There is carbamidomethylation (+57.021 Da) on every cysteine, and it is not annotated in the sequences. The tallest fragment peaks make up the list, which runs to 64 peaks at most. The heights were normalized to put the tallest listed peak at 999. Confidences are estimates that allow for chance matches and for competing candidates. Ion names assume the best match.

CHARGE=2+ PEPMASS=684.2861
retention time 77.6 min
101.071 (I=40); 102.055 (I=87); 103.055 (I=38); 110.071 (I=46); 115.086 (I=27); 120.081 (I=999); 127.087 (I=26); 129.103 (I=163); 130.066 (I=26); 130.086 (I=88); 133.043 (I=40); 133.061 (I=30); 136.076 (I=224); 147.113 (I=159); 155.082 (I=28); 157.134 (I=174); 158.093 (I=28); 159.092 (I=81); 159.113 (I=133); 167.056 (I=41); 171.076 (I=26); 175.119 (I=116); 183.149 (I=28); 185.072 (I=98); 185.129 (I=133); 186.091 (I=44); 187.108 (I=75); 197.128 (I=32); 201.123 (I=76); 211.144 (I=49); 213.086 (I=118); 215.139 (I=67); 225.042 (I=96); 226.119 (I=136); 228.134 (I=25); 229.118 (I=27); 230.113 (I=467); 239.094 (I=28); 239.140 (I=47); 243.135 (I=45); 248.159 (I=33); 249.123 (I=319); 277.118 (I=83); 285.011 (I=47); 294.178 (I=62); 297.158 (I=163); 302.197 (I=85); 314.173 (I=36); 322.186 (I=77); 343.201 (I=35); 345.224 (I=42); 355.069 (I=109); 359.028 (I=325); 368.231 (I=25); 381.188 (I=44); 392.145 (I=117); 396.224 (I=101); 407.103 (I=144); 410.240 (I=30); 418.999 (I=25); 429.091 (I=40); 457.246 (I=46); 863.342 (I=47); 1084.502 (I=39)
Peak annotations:
147.113: y1
294.178: y2
457.246: y3
863.342: y6
277.118: b2
392.145: b3
129.103: y1-H2O
130.086: y1-NH3
249.123: a2
407.103: int CMD
102.055: imm. E
120.081: imm. F
133.043: imm. C(cam)
136.076: imm. Y
Best match: FEDLCMDYFK
Match confidence: firm
PTMs: only the fixed ones; Formula: C62H86N12O19S2; Theoretical neutral mass: 1366.5574 Da; Error: +0.2 ppm; Share of listed intensity explained: 41%; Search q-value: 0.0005; Protein: Protein heat shock protein Hsp70 (HSP70A, B7FQ84); Protein positions: 303-312; Precursor neutral mass: 1366.558 Da; Residues the ladder does not order: F1-E2, C5-D7

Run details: The material is from Phaeodactylum tricornutum. Conditions of this sample: strain: Pt1 CCMP2561; material: cells; time: 7 days. Digestion protease: trypsin. The peptide ions were fragmented by HCD; the mass spectrometer was Q Exactive HF.